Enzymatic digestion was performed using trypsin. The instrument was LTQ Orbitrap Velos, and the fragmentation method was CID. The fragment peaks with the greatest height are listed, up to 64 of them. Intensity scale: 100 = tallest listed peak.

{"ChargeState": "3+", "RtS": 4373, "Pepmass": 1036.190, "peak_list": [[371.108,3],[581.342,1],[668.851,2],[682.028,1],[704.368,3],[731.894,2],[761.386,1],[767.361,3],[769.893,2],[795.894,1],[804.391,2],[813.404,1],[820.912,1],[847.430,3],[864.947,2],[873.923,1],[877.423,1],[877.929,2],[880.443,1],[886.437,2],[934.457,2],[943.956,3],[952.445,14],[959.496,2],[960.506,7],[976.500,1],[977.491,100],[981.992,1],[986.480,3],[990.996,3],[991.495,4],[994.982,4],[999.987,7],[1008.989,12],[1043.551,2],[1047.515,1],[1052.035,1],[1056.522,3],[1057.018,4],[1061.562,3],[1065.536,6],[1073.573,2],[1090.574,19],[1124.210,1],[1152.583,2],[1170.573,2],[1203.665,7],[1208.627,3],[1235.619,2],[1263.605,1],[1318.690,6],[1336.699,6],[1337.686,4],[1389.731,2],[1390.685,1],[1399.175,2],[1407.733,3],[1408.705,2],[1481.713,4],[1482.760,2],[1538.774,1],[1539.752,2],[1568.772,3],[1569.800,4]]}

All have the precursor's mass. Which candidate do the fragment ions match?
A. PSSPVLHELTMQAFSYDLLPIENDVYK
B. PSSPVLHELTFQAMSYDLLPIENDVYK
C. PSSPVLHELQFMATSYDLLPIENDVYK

Choice B, PSSPVLHELTFQAMSYDLLPIENDVYK. For the b and y ions, the match counts are 18 for A, 23 for B and 18 for C.

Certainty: high
Annotated peaks: 668.851 b12++ | 704.368 b13++ | 761.386 b14-NH3++ | 767.361 y6 | 769.893 b14++ | 804.391 b15-H2O++ | 813.404 b15++ | 847.430 b8 | 877.423 y15-NH3++ | 877.929 y15-NH3++ iso1 | 880.443 y7 | 886.437 b16-NH3++ | 952.445 b17++ | 959.496 y8-H2O | 960.506 b9 | 977.491 y8 | 999.987 b18-H2O++ | 1008.989 b18++ | 1043.551 b10-H2O | 1056.522 b19-H2O++ | 1057.018 b19-NH3++ | 1061.562 b10 | 1065.536 b19++ | 1090.574 y9 | 1203.665 y10 | 1208.627 b11 | 1263.605 y21++ | 1318.690 y11 | 1336.699 b12 | 1389.731 b13-H2O | 1390.685 b13-NH3 | 1399.175 b25++ | 1407.733 b13 | 1538.774 b14 | 1568.772 y13